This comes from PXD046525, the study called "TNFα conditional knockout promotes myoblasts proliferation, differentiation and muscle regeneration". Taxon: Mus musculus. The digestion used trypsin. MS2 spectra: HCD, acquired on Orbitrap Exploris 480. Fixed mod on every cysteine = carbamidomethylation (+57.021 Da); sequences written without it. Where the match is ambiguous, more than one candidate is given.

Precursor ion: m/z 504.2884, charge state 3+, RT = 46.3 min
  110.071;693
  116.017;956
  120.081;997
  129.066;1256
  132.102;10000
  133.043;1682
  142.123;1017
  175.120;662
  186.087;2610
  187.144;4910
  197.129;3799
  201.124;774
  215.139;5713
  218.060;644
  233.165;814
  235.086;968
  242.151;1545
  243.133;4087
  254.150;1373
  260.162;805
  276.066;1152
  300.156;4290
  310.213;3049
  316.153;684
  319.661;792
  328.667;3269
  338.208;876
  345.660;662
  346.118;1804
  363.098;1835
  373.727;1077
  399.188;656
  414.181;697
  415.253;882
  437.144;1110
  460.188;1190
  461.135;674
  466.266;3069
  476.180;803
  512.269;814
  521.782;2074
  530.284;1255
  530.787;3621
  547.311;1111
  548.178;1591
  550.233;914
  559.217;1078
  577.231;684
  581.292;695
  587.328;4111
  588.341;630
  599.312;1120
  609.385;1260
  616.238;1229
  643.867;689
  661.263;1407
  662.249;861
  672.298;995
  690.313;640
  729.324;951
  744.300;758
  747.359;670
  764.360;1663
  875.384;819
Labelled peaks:
* 110.071 = imm(H)
* 175.120 = y1
* 197.129 = a2
* 300.156 = LEG internal
* 310.213 = a3
* 338.208 = b3
* 373.727 = y6++
* 466.266 = y8++
* 521.782 = y9-H2O++
* 530.787 = y9++
* 587.328 = y10++
* 609.385 = y5
* 643.867 = y11++
Matches:
- [-17.0265]-QLILEGQHHVVVR 99%
Mods: cyclisation to pyroglutamate on the N-terminus
Elemental formula: C68H111N21O18
Precursor error: +1.2 ppm
Intensity explained: 28%
Backbone bonds with an ion: 7 of 12
Source protein: Trafficking protein particle complex 8 (Trappc8, A0A286YCX6)
Location: 1256-1268
Order taken from the database: Q1-L2, G6-Q7, H9-V12